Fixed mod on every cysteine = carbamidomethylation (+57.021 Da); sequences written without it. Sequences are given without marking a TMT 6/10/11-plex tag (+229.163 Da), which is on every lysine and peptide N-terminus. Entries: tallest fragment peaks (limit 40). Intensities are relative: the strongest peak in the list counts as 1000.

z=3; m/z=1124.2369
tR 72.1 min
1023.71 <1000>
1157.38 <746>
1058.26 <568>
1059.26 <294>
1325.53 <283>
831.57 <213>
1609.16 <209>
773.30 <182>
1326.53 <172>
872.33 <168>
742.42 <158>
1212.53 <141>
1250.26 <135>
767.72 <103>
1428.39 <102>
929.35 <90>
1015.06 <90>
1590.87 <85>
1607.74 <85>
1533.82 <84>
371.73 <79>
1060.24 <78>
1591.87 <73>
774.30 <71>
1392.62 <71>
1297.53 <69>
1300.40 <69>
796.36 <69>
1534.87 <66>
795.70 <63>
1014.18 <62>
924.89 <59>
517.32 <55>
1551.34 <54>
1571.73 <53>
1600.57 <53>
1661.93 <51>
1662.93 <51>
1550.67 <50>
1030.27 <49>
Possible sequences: {"GTEAGQVGEPGIPTGEAGPSCSSASDKLPR": "90%"}
Formula: C135[13C]8H234N38[15N]2O51S
Calculated mass: 3369.6876 Da
Cleavages seen: 14 of 29
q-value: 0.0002
Protein: Protein phosphatase 1G (PPM1G, O15355)
Location: 221-250
Organism: Homo sapiens
Annotated peaks:
1023.71 <1000> <y18++>
1157.38 <746> <y21++>
1058.26 <568> <b9>
1059.26 <294> <b9 13C>
1325.53 <283> <b12>
831.57 <213> <y14++>
1609.16 <209> <?>
773.30 <182> <b6>
1326.53 <172> <b12 13C>
872.33 <168> <b7>
742.42 <158> <y4>
1212.53 <141> <b11>
1250.26 <135> <y23++>
767.72 <103> <y12++>
1428.39 <102> <?>
929.35 <90> <b8>
1015.06 <90> <?>
1590.87 <85> <y13>
1607.74 <85> <?>
1533.82 <84> <y12 or y29-H2O++>
371.73 <79> <y4++>
1060.24 <78> <?>
1591.87 <73> <y13 13C>
774.30 <71> <b6 13C>
1392.62 <71> <y26++>
1297.53 <69> <a12>
1300.40 <69> <?>
796.36 <69> <y13++>
1534.87 <66> <?>
795.70 <63> <?>
1014.18 <62> <?>
924.89 <59> <y16++>
517.32 <55> <b3>
1551.34 <54> <?>
1571.73 <53> <?>
1600.57 <53> <?>
1661.93 <51> <y14>
1662.93 <51> <y14 13C>
1550.67 <50> <b28++>
1030.27 <49> <?>

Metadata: The sample was taken from Homo sapiens. Peptides were produced with trypsin as the protease. Instrument = Orbitrap Fusion; fragmentation = CID. The fragment scans are low resolution (about ±0.5 m/z).